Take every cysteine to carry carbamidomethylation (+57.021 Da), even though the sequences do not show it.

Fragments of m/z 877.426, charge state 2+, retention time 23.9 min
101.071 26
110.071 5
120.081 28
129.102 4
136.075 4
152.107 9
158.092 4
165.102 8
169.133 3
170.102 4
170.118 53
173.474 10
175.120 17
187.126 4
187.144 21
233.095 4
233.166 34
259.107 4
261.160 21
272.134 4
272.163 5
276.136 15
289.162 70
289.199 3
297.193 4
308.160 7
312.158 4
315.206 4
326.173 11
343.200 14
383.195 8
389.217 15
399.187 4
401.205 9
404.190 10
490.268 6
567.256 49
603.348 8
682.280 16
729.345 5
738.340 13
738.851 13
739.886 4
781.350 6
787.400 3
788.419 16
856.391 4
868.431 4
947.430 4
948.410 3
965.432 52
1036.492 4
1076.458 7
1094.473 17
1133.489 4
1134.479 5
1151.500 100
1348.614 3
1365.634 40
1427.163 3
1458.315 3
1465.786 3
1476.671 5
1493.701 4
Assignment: IFQK[hydroxyisobutyryl]GESPVDYDGGR
Probability correct: 90%
PTMs: hydroxyisobutyrylation on K4
Formula: C77H116N20O27
Calculated monoisotopic mass: 1752.8319 Da
Matched intensity: 75%
Backbone bonds with an ion: 11 of 14
Source protein: Protein disulfide-isomerase A6 (Pdia6, Q922R8)
Position in protein: 242-256
Organism: Mus musculus
Observed mass: 1752.837 Da
Stretches of unproven order: I1-F2, S7-P8
Interpreted peaks:
* 101.07 = Q immonium
* 120.08 = F immonium
* 136.08 = Y immonium
* 158.09 = y1-NH3
* 175.12 = y1
* 233.17 = a2
* 261.16 = b2
* 272.13 = y3-NH3
* 272.16 = internal K[hydroxyisobutyryl]G
* 276.14 = internal FQ
* 289.16 = y3
* 312.16 = internal PVD
* 315.21 = internal QK[hydroxyisobutyryl]-CO
* 343.20 = internal QK[hydroxyisobutyryl]
* 383.20 = internal K[hydroxyisobutyryl]GE-H2O
* 389.22 = b3
* 399.19 = internal SPVD
* 401.21 = internal K[hydroxyisobutyryl]GE
* 404.19 = y4
* 490.27 = internal FQK[hydroxyisobutyryl]
* 567.26 = y5
* 603.35 = b4
* 682.28 = y6
* 738.34 = y13-H2O++
* 781.35 = y7
* 868.43 = p-H2O++
* 947.43 = y9-H2O
* 948.41 = y9-NH3
* 965.43 = y9
* 1076.46 = y10-H2O
* 1094.47 = y10
* 1133.49 = y11-H2O
* 1134.48 = y11-NH3
* 1151.50 = y11
* 1348.61 = y12-NH3
* 1365.63 = y12
* 1476.67 = y13-NH3
* 1493.70 = y13

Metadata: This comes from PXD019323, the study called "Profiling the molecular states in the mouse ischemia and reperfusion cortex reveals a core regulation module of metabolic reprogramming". Species of origin: Mus musculus. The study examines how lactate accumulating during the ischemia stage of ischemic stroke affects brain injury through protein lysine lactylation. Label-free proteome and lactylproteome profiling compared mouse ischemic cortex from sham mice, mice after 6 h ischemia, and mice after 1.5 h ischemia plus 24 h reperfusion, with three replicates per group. The digesting enzyme was trypsin. Spectra were acquired by HCD fragmentation; the instrument was Q Exactive Plus.